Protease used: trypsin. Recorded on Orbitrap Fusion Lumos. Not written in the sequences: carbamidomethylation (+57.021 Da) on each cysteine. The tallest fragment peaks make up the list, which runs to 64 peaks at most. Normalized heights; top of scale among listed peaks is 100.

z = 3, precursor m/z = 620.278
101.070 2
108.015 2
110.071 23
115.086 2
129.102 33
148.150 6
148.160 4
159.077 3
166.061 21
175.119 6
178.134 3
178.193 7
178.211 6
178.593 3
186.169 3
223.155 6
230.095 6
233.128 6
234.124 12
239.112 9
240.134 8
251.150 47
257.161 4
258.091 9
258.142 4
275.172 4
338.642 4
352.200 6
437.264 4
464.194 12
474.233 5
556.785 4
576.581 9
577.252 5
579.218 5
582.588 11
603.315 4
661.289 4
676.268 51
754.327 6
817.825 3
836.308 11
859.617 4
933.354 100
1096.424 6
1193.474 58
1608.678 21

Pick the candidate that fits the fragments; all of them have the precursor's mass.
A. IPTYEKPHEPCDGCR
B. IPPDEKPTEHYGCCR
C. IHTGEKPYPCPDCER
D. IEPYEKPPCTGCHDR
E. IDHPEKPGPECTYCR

The peptide is IHTGEKPYPCPDCER (C).

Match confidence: firm, 99%
Explained peaks:
933.354,y7
1193.474,y9
676.268,y5
251.150,b2
110.071,Imm-H
1608.678,y13
464.194,y3
836.308,y6
582.588,y14³⁺
239.112,internal HT
258.091,internal PC
1096.424,y8
352.200,b3
175.119,y1
230.095,internal PC-CO
223.155,a2
754.327,y12²⁺
579.218,y4
338.642,y5²⁺
661.289,y10²⁺
159.077,internal TG